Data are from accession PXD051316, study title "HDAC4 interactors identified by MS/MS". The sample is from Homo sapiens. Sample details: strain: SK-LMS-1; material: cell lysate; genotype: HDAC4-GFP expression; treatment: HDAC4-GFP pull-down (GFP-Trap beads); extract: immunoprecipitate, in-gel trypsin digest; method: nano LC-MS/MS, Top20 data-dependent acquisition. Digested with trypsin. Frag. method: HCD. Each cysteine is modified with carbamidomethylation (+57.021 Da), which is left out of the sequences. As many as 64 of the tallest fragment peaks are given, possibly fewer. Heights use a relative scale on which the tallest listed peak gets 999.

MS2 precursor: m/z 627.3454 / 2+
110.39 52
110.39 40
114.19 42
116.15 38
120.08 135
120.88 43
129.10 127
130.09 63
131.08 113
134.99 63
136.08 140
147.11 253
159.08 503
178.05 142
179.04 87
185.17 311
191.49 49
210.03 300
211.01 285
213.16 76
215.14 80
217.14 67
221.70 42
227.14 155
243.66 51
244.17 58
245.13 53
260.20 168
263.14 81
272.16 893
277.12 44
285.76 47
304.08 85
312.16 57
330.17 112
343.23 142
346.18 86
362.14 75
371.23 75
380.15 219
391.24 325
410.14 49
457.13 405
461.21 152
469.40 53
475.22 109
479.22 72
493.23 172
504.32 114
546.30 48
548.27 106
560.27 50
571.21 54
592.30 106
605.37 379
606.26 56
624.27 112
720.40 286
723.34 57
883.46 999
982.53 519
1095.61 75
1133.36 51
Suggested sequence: TGLVYDTLMLK
Conf.: firm, 99%
Chemical formula: C57H96N12O17S; Theoretical neutral mass: 1252.6737 Da; Error: +2.0 ppm; Explained intensity: 70%; From protein: Histone deacetylase 4 (HDAC4, P56524); Organism: Homo sapiens; Neutral mass: 1252.676 Da; Specificity: one end was not made by the enzyme; Order not fixed by the main ion series: T1-G2
Identified fragments: y1-H2O = 129.10 | y1-NH3 = 130.09 | a2 = 131.08 | immonium Y = 136.08 | y1 = 147.11 | b2 = 159.08 | LV-CO internal = 185.17 | LV internal = 213.16 | TL internal = 215.14 | LM-CO internal = 217.14 | a3 = 244.17 | LM internal = 245.13 | y2 = 260.20 | VY internal = 263.14 | b3 = 272.16 | DTL-H2O internal = 312.16 | DTL internal = 330.17 | a4 = 343.23 | TLM internal = 346.18 | YDT-H2O internal = 362.14 | b4 = 371.23 | YDT internal = 380.15 | y3 = 391.24 | DTLM internal = 461.21 | VYDT internal = 479.22 | YDTL internal = 493.23 | y4 = 504.32 | y5 = 605.37 | y6 = 720.40 | y7 = 883.46 | y8 = 982.53 | y9 = 1095.61